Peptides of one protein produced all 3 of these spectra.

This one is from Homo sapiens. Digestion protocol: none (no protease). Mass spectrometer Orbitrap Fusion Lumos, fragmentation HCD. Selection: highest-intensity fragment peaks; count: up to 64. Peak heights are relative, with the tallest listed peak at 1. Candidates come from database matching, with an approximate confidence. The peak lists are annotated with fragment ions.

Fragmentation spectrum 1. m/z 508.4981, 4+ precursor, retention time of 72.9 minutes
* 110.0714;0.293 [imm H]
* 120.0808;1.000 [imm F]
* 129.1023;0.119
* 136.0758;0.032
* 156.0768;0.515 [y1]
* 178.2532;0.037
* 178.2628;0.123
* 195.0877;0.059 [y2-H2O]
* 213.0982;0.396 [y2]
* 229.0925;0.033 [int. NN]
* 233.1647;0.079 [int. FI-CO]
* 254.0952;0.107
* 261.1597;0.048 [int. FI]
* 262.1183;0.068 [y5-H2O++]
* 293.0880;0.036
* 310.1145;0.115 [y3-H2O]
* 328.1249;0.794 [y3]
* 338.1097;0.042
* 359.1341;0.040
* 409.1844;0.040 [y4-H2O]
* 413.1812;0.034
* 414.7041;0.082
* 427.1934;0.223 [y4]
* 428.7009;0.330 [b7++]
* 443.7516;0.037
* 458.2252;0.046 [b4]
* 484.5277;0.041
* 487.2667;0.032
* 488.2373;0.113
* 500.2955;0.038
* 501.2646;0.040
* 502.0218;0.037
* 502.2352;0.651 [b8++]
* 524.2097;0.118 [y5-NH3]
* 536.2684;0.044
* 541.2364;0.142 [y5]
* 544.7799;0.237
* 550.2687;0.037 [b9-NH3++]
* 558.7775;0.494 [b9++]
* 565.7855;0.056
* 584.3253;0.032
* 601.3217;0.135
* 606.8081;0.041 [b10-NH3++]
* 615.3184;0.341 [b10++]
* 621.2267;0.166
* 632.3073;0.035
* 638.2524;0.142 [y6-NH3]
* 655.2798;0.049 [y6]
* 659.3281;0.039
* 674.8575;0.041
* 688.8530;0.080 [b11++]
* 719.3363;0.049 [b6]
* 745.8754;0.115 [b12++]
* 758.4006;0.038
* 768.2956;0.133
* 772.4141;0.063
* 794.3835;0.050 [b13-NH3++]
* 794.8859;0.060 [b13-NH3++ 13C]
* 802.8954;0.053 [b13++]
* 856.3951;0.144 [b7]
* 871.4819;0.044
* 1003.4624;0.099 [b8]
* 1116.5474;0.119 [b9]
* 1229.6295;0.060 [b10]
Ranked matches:
1. DDKVNFHFILFNNVDGH 99%

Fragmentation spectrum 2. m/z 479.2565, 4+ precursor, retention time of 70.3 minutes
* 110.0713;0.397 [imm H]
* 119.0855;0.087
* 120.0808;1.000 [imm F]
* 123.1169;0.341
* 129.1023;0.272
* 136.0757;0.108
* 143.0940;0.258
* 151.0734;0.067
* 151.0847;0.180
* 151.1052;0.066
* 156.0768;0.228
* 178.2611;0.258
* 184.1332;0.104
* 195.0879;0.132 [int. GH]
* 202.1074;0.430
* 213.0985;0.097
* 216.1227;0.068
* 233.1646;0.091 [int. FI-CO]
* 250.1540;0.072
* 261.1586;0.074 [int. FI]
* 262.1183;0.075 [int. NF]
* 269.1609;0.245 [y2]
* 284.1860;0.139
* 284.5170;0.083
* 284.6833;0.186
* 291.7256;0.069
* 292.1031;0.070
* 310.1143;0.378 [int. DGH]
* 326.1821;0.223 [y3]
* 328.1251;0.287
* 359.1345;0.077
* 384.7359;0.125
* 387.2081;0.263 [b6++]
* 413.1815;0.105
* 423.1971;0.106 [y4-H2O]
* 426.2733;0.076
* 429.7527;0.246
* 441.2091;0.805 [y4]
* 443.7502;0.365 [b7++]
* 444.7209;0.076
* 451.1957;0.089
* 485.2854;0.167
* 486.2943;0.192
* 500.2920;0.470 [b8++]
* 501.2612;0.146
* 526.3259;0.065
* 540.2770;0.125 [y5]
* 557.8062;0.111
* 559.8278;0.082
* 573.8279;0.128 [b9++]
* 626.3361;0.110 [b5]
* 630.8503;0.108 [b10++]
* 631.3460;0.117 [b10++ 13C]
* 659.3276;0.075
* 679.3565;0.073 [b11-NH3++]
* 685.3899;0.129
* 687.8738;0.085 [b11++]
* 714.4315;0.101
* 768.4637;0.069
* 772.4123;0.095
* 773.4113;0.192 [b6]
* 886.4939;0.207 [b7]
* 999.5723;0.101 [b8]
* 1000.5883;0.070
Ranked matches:
1. KVNFHFILFNNVDGHL 99%

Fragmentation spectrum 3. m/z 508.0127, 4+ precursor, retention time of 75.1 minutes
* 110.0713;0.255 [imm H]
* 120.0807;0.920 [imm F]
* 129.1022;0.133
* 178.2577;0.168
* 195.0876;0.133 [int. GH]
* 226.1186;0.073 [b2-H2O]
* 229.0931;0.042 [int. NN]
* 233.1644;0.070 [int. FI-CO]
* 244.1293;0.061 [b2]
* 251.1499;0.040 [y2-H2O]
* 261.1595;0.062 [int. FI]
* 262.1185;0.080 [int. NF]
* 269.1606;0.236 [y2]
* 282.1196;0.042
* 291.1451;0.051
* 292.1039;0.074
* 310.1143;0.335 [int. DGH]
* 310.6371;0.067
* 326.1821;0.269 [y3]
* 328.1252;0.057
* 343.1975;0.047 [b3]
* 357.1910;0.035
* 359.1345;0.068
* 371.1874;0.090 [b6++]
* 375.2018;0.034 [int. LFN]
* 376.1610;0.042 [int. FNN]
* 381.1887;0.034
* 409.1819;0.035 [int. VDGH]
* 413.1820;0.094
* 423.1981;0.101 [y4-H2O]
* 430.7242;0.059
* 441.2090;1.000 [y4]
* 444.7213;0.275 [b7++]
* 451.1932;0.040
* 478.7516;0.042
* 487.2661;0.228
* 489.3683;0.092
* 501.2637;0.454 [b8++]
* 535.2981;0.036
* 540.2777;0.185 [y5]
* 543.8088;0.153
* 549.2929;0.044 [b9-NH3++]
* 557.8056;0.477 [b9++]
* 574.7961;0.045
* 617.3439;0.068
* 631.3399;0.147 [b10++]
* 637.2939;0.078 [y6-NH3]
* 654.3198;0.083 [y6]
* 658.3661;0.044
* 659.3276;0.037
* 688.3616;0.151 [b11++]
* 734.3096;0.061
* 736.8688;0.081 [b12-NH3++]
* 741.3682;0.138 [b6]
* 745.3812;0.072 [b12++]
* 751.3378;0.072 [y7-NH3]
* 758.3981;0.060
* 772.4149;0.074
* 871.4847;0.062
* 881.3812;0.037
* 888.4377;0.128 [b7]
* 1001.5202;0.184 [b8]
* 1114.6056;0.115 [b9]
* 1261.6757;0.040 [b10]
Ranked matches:
1. DKVNFHFILFNNVDGHL 95%

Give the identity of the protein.
Ubiquitin carboxyl-terminal hydrolase isozyme L1 (UCHL1, P09936).

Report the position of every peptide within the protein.
DDKVNFHFILFNNVDGH (155-171), DKVNFHFILFNNVDGHL (156-172), KVNFHFILFNNVDGHL (157-172).

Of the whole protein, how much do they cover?
In residues: 18 of 223, or 8%.